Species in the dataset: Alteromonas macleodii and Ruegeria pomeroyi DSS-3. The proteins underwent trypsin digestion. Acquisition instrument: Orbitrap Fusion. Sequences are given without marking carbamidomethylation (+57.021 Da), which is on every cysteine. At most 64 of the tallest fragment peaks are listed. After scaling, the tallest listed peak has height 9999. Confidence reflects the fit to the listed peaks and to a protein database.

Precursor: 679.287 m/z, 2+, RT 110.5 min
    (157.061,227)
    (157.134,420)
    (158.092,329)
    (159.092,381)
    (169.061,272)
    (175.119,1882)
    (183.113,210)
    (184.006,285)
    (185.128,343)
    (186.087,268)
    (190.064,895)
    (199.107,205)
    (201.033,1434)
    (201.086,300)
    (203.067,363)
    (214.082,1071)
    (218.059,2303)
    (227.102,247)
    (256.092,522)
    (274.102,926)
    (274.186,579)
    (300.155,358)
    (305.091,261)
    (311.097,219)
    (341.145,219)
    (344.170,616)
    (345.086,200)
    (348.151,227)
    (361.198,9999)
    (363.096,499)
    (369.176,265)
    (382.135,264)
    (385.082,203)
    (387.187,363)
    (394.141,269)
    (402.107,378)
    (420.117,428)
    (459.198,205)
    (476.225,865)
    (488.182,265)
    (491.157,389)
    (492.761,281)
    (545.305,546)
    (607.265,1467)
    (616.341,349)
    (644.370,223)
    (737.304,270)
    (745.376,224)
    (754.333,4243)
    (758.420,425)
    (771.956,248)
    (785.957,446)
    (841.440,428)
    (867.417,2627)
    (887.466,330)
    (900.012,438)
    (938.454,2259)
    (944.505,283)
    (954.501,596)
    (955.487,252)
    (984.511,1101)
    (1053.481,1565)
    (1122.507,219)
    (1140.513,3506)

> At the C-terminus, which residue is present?
The residue is arginine (R).

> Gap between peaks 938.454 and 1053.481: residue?
Observed 115.027, residue mass 115.027, matched to aspartate (D).

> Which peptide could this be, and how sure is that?
1. GCSDALFMDWR: almost certain, 99%

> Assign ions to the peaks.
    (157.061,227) [?]
    (157.134,420) [int. AL-CO]
    (158.092,329) [y1-NH3+]
    (159.092,381) [imm. W]
    (169.061,272) [?]
    (175.119,1882) [y1+]
    (183.113,210) [?]
    (184.006,285) [?]
    (185.128,343) [int. AL]
    (186.087,268) [?]
    (190.064,895) [a2+]
    (199.107,205) [?]
    (201.033,1434) [?]
    (201.086,300) [?]
    (203.067,363) [int. SD]
    (214.082,1071) [?]
    (218.059,2303) [b2+]
    (227.102,247) [?]
    (256.092,522) [int. SDA-H2O]
    (274.102,926) [int. SDA]
    (274.186,579) [?]
    (300.155,358) [int. DAL]
    (305.091,261) [b3+]
    (311.097,219) [?]
    (341.145,219) [?]
    (344.170,616) [y2-NH3+]
    (345.086,200) [int. CSD-H2O]
    (348.151,227) [?]
    (361.198,9999) [y2+]
    (363.096,499) [int. CSD]
    (369.176,265) [?]
    (382.135,264) [?]
    (385.082,203) [?]
    (387.187,363) [int. SDAL]
    (394.141,269) [int. FMD]
    (402.107,378) [b4-H2O+]
    (420.117,428) [b4+]
    (459.198,205) [y3-NH3+]
    (476.225,865) [y3+]
    (488.182,265) [?]
    (491.157,389) [b5+]
    (492.761,281) [?]
    (545.305,546) [?]
    (607.265,1467) [y4+]
    (616.341,349) [?]
    (644.370,223) [?]
    (737.304,270) [y5-NH3+]
    (745.376,224) [?]
    (754.333,4243) [y5+]
    (758.420,425) [?]
    (771.956,248) [?]
    (785.957,446) [?]
    (841.440,428) [?]
    (867.417,2627) [y6+]
    (887.466,330) [?]
    (900.012,438) [?]
    (938.454,2259) [y7+]
    (944.505,283) [?]
    (954.501,596) [?]
    (955.487,252) [?]
    (984.511,1101) [?]
    (1053.481,1565) [y8+]
    (1122.507,219) [y9-H2O+]
    (1140.513,3506) [y9+]

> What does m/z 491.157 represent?
The ion observed at m/z 491.157 is b5+. It represents the first 5 residues (GCSDA), charge 1+.

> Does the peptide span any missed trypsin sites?
No site was missed.

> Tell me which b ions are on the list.
b2, b3, b4 and b5.

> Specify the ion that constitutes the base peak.
The signal at m/z 361.198 corresponds to y2+, namely the last 2 residues (WR), charge 1+.